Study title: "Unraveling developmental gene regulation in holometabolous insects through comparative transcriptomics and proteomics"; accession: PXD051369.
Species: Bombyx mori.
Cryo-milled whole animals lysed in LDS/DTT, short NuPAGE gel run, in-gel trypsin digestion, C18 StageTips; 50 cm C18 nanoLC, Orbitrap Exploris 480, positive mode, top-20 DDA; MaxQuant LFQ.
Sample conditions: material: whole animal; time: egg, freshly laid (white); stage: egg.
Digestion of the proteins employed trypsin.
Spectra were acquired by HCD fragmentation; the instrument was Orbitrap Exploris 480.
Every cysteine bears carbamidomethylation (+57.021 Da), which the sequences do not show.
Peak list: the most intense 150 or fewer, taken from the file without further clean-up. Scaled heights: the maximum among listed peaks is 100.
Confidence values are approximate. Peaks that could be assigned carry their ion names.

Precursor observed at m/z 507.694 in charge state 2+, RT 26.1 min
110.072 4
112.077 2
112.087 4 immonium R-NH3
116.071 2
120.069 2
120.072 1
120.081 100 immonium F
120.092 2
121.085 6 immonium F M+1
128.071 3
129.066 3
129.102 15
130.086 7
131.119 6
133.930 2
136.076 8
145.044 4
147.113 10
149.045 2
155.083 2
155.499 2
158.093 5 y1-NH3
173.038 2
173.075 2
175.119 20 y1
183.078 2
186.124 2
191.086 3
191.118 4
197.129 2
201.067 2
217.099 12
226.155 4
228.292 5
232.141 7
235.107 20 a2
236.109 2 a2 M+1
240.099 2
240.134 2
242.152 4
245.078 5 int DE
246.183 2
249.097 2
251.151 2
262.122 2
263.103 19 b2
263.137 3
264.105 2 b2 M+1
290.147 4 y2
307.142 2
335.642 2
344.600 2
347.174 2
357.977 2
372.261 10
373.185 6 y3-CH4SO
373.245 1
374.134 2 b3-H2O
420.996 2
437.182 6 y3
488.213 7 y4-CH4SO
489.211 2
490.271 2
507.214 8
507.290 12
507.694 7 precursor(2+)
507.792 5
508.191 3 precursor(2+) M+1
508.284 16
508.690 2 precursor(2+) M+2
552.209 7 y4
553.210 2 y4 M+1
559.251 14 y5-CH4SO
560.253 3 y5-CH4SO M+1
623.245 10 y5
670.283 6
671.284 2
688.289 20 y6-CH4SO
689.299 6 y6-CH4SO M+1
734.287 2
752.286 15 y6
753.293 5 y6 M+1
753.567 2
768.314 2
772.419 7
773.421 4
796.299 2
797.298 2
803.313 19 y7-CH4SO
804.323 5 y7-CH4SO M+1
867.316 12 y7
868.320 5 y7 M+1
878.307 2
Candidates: {"FDEADM(+15.99)DR": "almost certain"}
PTMs: oxidation on M6; Formula: C40H59N11O18S; Monoisotopic mass: 1013.3760 Da; Cleavages seen: 7 of 7; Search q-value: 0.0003; Observed mass: 1013.373 Da; Order not shown by the fragments: none